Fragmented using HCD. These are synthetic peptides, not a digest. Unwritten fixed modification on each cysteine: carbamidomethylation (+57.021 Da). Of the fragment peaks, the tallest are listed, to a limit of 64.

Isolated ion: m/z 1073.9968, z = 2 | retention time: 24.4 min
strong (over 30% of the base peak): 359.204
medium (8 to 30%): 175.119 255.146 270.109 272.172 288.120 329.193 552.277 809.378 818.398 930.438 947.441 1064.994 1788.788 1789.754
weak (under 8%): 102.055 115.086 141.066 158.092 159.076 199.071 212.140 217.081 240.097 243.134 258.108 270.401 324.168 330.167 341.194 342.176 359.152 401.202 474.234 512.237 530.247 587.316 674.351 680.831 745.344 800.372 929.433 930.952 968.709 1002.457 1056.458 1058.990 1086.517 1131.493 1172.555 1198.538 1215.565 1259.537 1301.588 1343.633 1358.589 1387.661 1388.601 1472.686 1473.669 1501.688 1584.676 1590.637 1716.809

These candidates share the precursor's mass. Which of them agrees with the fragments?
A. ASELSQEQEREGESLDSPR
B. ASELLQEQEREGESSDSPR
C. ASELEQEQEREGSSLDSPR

Chosen: C (ASELEQEQEREGSSLDSPR). Looking at matched b and y ions, we get 14 for A, 9 for B and 19 for C.

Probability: 0.99
Fragment ions: 102.055 imm. E | 141.066 b2-H2O | 158.092 y1-NH3 | 159.076 b2 | 175.119 y1 | 199.071 int. SE-H2O | 217.081 int. SE | 240.097 int. EQ-H2O | 243.134 int. EL | 255.146 y2-NH3 | 258.108 int. EQ | 270.109 b3-H2O | 272.172 y2 | 288.120 b3 | 330.167 int. SEL | 341.194 y3-H2O | 342.176 y3-NH3 | 359.204 y3 | 401.202 b4 | 474.234 y4 | 512.237 b5-H2O | 530.247 b5 | 552.277 y10 2+ | 587.316 y5 | 674.351 y6 | 680.831 y12 2+ | 745.344 y13 2+ | 800.372 y14-H2O 2+ | 809.378 y14 2+ | 818.398 y8 | 929.433 y9-H2O | 930.438 y16 2+ | 947.441 y9 | 1064.994 prec-H2O 2+ | 1086.517 y10-NH3 | 1215.565 y11-NH3 | 1343.633 y12-NH3 | 1472.686 y13-NH3 | 1473.669 b13 | 1788.788 b16